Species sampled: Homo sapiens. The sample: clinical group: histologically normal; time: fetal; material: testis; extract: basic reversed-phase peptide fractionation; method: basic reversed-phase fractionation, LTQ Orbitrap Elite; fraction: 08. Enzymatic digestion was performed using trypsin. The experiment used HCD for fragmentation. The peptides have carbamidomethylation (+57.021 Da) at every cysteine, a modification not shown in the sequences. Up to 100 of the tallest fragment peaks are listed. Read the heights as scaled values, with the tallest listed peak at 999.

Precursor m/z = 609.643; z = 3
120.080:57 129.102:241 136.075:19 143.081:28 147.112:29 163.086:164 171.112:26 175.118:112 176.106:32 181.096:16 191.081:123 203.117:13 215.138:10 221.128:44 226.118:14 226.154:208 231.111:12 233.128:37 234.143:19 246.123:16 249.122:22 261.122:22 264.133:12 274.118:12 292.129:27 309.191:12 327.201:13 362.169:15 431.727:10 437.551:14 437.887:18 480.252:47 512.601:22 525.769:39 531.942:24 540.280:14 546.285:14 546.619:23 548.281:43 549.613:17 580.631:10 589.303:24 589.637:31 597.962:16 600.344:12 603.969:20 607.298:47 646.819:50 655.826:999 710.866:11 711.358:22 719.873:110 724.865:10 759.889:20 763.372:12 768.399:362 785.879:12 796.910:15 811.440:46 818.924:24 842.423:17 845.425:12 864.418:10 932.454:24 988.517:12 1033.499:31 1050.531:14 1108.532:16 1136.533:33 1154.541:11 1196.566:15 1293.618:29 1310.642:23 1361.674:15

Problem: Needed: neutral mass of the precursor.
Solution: 1825.907 Da, found by subtracting 1.00728 from the m/z and multiplying the difference by 3.

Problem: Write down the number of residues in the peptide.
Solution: 15 residues.

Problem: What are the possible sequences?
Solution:
1. (carb)-FTPKPYTSSARPFER - secure

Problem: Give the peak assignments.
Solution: y11++ 655.826, y13++ 768.399, PK internal 226.154, a1 163.086, b1 191.081, y1 175.118, y12++ 719.873, imm(F) 120.080, y11-H2O++ 646.819, y12+++ 480.252, y10++ 607.298, y4 548.281, y9++ 525.769, PY-CO internal 233.128, y9-NH3 1033.499, y11-NH3 1293.618, b2 292.129, y14++ 818.924, y8-NH3 932.454, y11 1310.642, y14+++ isotope 546.619, y13+++ 512.601, PY internal 261.122, y12-NH3++ 711.358, precursor-NH3+++ 603.969, y13-NH3++ 759.889, imm(Y) 136.075, PYT internal 362.169, y10-NH3 1196.566, y3++ 226.118, y14+++ 546.285, y9 1050.531, TPK internal 327.201, y7-NH3 845.425, a2 264.133, b2-H2O 274.118, TPK-H2O internal 309.191, y12-H2O++ 710.866, y7++ 431.727